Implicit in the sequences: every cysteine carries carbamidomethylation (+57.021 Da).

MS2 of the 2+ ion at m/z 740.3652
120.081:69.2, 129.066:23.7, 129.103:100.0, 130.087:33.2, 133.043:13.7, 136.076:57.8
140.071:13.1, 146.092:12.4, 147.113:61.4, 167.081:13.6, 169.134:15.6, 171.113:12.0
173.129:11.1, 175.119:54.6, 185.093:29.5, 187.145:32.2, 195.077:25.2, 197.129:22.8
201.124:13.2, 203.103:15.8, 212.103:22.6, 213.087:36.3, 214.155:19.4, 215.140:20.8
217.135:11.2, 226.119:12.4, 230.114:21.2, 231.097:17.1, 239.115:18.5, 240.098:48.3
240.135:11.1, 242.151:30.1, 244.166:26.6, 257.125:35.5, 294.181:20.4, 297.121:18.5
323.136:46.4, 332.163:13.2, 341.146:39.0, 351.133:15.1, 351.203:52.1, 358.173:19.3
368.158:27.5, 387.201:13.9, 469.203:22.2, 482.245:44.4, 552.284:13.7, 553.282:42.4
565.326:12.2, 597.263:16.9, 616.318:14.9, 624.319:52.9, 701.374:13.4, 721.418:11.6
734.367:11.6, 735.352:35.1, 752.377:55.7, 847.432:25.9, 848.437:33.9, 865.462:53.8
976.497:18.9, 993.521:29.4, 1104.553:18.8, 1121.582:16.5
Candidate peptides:
1. ETQQQIQAAMGFK (99%)
Modifications: none | Elemental formula: C63H102N18O21S | Calculated monoisotopic mass: 1478.7188 Da | Error: -2.0 ppm | Matched intensity: 58% | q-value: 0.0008 | From protein: Plasminogen activator inhibitor 1 (SERPINE1, P05121) | Location: 76-88 | Measured neutral mass: 1478.716 Da | Specificity: one end was not made by the enzyme | Residues whose order the peaks leave open: E1-T2
Peak labels: 129.103 is y1-H2O; 120.081 is imm. F; 147.113 is y1; 752.377 is y7; 865.462 is y8; 624.319 is y6; 351.203 is y3; 482.245 is y4; 553.282 is y5; 341.146 is b3-H2O; 213.087 is b2-H2O; 257.125 is QQ internal; 735.352 is y7-NH3; 848.437 is y8-NH3; 130.087 is y1-NH3; 242.151 is QI internal; 993.521 is y9; 212.103 is TQ-H2O internal; 469.203 is b4-H2O; 230.114 is TQ internal; 294.181 is y2; 214.155 is QI-CO internal; 358.173 is TQQ internal; 976.497 is y9-NH3; 1104.553 is y10-NH3; 231.097 is b2; 597.263 is b5-H2O; 1121.582 is y10; 203.103 is a2

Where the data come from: This one is from Homo sapiens. The sample: strain: Panc-1; material: pancreatic ductal adenocarcinoma cells; treatment: pull-down with bait Flag-PAI-1; extract: anti-Flag immunoprecipitate. Proteins were subjected to digestion with trypsin. Mass spectrometer: Q Exactive Plus. Fragmentation method: HCD.